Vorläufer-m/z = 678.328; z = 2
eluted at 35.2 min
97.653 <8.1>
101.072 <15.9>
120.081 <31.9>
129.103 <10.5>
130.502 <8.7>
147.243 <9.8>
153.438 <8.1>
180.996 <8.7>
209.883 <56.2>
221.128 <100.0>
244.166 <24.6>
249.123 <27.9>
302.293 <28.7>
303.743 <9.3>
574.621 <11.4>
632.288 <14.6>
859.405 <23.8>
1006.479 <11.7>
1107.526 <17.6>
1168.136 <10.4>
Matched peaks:
* 244.166 = y2+
* 632.288 = y6+
* 859.405 = y8+
* 1006.479 = y9+
* 1107.526 = y10+
* 249.123 = b2+
* 129.103 = y1-H2O+
* 221.128 = a2+
* 120.081 = imm. F
Hits:
  TFTFNIDEGSPK: 0.90
Modified residues: none; Chemical formula: C61H90N14O21; Calculated mass: 1354.6405 Da; Share of listed intensity explained: 60%; Bond coverage: 5 of 11; Protein match: C2 domain-containing protein (G6F51_011478, A0A9P7C535); Organism: Rhizopus oryzae; Peptide ends: one end was not made by the enzyme

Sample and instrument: Species in the dataset: Hordeum vulgare and Rhizopus arrhizus. Brewer's spent grain, a brewing side stream, was fermented in solid state with the edible fungus Rhizopus oryzae to make a protein-rich extract for food use. Proteomics characterised the protein composition of raw and fermented spent grain and of protein extracts made from fermented and non-fermented grain, including different fermentation times. Conditions of this sample: treatment: solid-state fermentation with Rhizopus oryzae; material: brewer's spent grain. The peptides come from proteins digested with trypsin. Acquisition: HCD on Q Exactive HF.